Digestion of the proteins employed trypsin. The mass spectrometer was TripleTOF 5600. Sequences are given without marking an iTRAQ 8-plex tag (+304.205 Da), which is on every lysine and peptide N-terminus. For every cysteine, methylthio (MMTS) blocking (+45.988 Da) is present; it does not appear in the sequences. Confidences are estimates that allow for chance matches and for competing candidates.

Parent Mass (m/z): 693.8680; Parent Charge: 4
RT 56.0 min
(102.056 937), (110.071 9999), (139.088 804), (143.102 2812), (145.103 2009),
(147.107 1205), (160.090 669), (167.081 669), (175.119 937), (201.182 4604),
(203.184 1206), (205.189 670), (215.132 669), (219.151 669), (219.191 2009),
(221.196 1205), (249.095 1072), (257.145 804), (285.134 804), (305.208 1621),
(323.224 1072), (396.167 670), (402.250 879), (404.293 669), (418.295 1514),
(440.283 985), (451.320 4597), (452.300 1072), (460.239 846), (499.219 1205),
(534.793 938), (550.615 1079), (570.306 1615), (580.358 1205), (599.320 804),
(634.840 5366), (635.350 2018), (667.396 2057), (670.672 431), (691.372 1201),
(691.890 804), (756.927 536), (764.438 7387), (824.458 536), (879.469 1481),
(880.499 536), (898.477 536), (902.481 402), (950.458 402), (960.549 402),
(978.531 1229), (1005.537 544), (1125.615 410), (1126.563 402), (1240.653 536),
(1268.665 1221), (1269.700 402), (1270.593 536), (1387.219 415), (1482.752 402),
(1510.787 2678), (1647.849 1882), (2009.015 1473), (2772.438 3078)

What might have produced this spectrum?
VREFTMAEIEHFVDPSEK
Estimated confidence: 0.99

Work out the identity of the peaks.
ion	m/z
E immonium	102.056
H immonium	110.071
internal HF	285.134
y1	451.320
b6++	534.793
b7++	570.306
y2	580.358
b8++	634.840
y3	667.396
b9++	691.372
y4	764.438
y5	879.469
y6-H2O	960.549
y6	978.531
y7	1125.615
b8	1268.665
b10	1510.787
b11	1647.849
b14	2009.015
prec	2772.438

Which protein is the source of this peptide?
Glycine--tRNA ligase (GARS1, P41250), residues 343 to 360.

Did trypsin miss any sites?
The enzyme failed to cut after R2, giving a count of 1.